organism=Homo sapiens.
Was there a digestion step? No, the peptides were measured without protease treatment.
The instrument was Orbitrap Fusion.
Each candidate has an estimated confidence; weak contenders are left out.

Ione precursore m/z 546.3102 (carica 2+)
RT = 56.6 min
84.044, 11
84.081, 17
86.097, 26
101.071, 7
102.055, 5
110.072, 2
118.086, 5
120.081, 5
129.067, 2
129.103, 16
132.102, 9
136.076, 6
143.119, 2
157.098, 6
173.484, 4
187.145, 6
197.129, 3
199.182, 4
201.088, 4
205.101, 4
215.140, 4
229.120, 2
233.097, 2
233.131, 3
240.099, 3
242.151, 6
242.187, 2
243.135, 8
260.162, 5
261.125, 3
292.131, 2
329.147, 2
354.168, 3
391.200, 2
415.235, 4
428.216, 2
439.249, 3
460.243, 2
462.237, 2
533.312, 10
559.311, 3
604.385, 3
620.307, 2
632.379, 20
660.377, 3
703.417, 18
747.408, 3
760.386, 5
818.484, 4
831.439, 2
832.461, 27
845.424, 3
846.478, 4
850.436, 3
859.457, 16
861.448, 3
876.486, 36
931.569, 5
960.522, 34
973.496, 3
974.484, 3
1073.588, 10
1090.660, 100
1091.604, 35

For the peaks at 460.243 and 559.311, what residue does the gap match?
The gap equals 99.068 and corresponds to valine (V), which has a residue mass of 99.068.

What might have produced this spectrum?
KLYGAVAEQL [99%]

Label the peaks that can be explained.
84.044 imm(E-H2O), 84.081 imm(K-NH3), 86.097 imm(L/I), 101.071 imm(Q), 102.055 imm(E), 132.102 y1, 136.076 imm(Y), 242.151 y2-H2O, 242.187 b2, 243.135 y2-NH3, 260.162 y2, 292.131 int(YGA), 329.147 int(AEQ), 391.200 int(YGAV), 428.216 int(VAEQ), 460.243 y4, 533.312 b5, 559.311 y5, 604.385 a6, 632.379 b6, 703.417 b7, 832.461 b8, 850.436 y8, 960.522 b9